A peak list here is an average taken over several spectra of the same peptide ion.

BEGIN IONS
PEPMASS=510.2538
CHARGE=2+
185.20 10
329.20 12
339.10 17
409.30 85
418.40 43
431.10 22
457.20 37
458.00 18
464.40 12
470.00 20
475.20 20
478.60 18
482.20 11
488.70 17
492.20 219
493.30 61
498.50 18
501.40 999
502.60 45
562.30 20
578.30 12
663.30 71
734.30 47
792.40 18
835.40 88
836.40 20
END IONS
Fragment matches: 409.30 -> y7-H2O²⁺, 418.40 -> y7²⁺, 501.40 -> precursor-H2O²⁺, 663.30 -> y5, 734.30 -> y6, 835.40 -> y7, 836.40 -> y7 M+1
Assignment: LATATEEER - 99%
Modified residues: none
Chemical formula: C41H70N12O18
Calculated mass: 1018.4931 Da
Bonds covered: 3 of 8
Residues whose order the peaks leave open: L1-A2, T5-R9

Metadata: Organism: Schizosaccharomyces pombe. Frag. method: CID. MS2 resolution: low (0.5 m/z tolerance).